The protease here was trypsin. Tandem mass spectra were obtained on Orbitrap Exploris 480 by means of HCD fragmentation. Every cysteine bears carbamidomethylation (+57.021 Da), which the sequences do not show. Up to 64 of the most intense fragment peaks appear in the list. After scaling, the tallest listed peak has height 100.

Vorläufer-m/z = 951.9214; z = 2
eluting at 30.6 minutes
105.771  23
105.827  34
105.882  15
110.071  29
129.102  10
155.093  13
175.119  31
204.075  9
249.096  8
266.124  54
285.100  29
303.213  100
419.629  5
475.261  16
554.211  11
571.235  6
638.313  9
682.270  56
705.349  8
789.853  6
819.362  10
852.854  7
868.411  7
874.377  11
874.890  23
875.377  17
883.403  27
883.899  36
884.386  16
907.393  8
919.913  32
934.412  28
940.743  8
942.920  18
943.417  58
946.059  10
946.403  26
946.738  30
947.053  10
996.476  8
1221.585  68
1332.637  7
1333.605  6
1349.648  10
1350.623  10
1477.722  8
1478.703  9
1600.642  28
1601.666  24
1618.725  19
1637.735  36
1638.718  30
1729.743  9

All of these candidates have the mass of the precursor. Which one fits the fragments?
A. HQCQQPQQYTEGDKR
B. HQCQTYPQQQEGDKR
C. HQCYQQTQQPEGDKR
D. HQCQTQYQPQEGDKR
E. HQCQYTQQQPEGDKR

A

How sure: probable
Ion assignments: 110.07 is imm. H, 175.12 is y1, 249.10 is b2-17, 266.12 is b2, 303.21 is y2, 475.26 is y4, 554.21 is b4, 682.27 is b5, 705.35 is y6, 819.36 is y13^2, 868.41 is y7, 874.89 is y14-17^2, 883.40 is y14^2, 883.90 is y14^2+i, 907.39 is b7, 942.92 is precursor-18^2, 943.42 is precursor-17^2, 996.48 is y8, 1221.59 is y10, 1332.64 is y11-17, 1349.65 is y11, 1477.72 is y12, 1600.64 is b13, 1637.74 is y13